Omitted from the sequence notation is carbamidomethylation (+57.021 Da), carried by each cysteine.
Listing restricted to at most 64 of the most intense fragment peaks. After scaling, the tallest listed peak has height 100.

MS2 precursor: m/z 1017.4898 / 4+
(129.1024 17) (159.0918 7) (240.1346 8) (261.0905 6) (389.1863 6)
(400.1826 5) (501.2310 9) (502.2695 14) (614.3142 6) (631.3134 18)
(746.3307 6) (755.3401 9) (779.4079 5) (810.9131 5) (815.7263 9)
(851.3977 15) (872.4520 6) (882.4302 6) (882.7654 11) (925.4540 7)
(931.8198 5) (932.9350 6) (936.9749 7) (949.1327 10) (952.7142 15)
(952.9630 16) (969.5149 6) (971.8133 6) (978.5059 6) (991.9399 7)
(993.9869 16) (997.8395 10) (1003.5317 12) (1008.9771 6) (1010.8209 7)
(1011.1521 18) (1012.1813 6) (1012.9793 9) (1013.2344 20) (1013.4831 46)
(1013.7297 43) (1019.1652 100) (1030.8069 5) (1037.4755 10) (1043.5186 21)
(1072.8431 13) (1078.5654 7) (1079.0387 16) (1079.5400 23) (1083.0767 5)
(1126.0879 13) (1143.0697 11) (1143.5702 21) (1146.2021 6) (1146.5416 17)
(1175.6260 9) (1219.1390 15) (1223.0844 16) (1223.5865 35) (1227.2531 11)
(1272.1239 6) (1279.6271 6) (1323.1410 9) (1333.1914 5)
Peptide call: MEKLEGYWGEAQSLCQAVDEHLRETQAQYQALER
Confidence: probable
Modifications: only the fixed ones
Formula: C174H268N50O59S2
Monoisotopic mass: 4065.8949 Da
Error: +8.6 ppm
Share of listed intensity explained: 58%
Cleavages seen: 15 of 33
Observed mass: 4065.930 Da
Interpreted peaks:
1013.4831 parent-NH3 4+ 13C
1013.7297 parent-NH3 4+ 13C2
1223.5865 y20 2+ 13C
1079.5400 y18 2+ 13C
1143.5702 y19 2+ 13C
1043.5186 y17 2+
1013.2344 parent-NH3 4+
1011.1521 y26 3+ 13C
631.3134 b5
1146.5416 y29 3+ 13C
993.9869 y16 2+
1079.0387 y18 2+
1223.0844 y20 2+
851.3977 b7
502.2695 b4
1072.8431 y27 3+
1143.0697 y19 2+
882.7654 y22 3+ 13C
1037.4755 b8
755.3401 b13 2+
815.7263 y20 3+
1012.9793 parent-H2O 4+
1323.1410 y22 2+
1010.8209 y26 3+
159.0918 immonium W
261.0905 b2
389.1863 b3
1146.2021 y29 3+
1279.6271 y21 2+
882.4302 y22 3+
746.3307 b13-H2O 2+
978.5059 y8
779.4079 y6

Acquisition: organism=Homo sapiens. Experimental condition: clinical group: histologically normal; time: fetal; material: ovary; extract: basic reversed-phase peptide fractionation; method: basic reversed-phase fractionation, LTQ Orbitrap Velos; fraction: 15. Enzymatic digestion was performed using trypsin. The spectra were recorded with HCD fragmentation.